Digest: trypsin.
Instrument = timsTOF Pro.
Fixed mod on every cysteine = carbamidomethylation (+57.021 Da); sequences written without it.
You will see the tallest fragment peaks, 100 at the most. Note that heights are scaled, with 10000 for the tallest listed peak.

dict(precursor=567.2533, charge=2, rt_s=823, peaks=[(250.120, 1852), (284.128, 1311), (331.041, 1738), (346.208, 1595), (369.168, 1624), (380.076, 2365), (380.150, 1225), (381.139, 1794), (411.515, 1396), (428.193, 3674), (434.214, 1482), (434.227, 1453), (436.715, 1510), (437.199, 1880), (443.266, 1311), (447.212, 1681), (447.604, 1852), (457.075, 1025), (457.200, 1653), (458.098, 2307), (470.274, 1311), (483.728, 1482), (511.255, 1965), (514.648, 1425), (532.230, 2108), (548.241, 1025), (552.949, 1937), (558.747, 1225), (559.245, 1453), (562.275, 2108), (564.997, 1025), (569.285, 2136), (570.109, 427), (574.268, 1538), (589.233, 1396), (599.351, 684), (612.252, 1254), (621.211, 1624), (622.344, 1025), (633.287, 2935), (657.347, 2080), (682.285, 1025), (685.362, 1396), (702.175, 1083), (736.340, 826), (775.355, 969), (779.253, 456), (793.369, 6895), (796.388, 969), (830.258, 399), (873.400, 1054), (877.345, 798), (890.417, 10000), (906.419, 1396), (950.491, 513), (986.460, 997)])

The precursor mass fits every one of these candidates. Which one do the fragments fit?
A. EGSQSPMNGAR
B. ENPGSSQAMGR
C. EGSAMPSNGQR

B. Compare the matched b and y ions: 0 for A, 5 for B and 0 for C.

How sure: 99%
Peak identities: 434.214 (y4), 562.275 (y5), 736.340 (y7), 793.369 (y8), 890.417 (y9), 775.355 (y8-H2O), 873.400 (y9-NH3), 437.199 (y9-NH3^2+), 986.460 (y10-H2O), 380.150 (b4-H2O), 381.139 (b4-NH3), 682.285 (b7-H2O), 558.747 (prec-NH3^2+), 457.200 (internal PGSSQ), 559.245 (prec-NH3^2+ iso1)